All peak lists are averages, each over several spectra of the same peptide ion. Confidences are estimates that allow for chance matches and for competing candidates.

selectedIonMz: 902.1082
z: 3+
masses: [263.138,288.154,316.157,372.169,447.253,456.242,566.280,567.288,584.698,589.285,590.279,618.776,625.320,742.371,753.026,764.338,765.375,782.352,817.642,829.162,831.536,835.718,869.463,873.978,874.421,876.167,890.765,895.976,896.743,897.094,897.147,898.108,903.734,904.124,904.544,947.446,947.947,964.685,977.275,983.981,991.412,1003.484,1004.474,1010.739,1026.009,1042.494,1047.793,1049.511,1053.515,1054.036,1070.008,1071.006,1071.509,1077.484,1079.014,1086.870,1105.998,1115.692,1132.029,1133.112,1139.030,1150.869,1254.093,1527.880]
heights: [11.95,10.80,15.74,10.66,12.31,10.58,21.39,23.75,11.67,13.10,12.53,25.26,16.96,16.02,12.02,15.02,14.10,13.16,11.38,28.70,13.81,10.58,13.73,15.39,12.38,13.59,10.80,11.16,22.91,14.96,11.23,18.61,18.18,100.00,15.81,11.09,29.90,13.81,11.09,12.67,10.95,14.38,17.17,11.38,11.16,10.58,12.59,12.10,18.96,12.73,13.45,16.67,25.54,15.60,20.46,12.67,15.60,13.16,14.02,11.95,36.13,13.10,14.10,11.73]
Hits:
* SLDIHGDEILYVGDHIYTDVSQSK 0.60
Peaks accounted for:
288.154,a3
316.157,b3
566.280,b5
589.285,y10²⁺
764.338,b14²⁺
983.981,y17²⁺
1070.008,y19²⁺
1079.014,b19²⁺

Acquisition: Sampled organism(s): Zea mays. Peptide fragmentation: CID.